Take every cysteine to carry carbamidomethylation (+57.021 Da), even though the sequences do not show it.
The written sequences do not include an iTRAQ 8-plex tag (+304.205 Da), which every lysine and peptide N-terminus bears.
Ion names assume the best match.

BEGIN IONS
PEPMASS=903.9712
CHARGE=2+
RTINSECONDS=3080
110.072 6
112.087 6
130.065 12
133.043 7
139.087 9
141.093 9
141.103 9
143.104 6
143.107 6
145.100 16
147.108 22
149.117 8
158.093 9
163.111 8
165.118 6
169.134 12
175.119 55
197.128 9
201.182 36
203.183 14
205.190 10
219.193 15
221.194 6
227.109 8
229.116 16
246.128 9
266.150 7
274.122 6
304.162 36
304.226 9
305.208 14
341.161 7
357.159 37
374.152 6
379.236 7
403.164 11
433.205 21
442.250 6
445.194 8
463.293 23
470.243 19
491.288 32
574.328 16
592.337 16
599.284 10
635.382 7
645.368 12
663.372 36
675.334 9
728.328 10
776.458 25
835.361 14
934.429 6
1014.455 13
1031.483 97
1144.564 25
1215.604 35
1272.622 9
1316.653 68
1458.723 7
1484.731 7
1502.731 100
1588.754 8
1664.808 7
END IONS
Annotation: 175.119 y1; 304.162 y2; 433.205 y3; 675.334 y5; 835.361 y6; 934.429 y7; 1031.483 y8; 1144.564 y9; 1215.604 y10; 1316.653 y11; 491.288 b1; 592.337 b2; 663.372 b3; 776.458 b4; 158.093 y1-NH3; 1014.455 y8-NH3; 574.328 b2-H2O; 645.368 b3-H2O; 463.293 a1; 635.382 a3; 169.134 int(PV-CO); 197.128 int(PV); 246.128 int(CI-CO); 274.122 int(CI); 357.159 int(PVC); 403.164 int(CIE); 470.243 int(LPVC); 599.284 int(PVCIE); 728.328 int(PVCIEE); 112.087 R-NH3 immonium; 133.043 C(cam) immonium
Rank 1: WTALPVCIEEER
ID confidence: high, 99%
Molecular formula: C73[13C]7H127N20[15N]O24S
Calculated monoisotopic mass: 1805.9289 Da
Precursor mass error: -0.6 ppm
Explained intensity: 62%
Protein: Complement factor H (CFH, A0A452FF76)
Position in protein: 677-688
Organism: Capra hircus
Neutral mass: 1805.928 Da
Order not fixed by the main ion series: I8-E9

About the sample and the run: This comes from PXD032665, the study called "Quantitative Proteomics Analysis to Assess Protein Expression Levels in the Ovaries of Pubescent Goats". Biological source: Capra hircus. Sample conditions: strain: Anhui white goat; material: ovary; itraq mix: prepubertal and pubertal ovaries. Peptides were generated by digestion with trypsin. Tandem mass spectra were obtained on Q Exactive HF.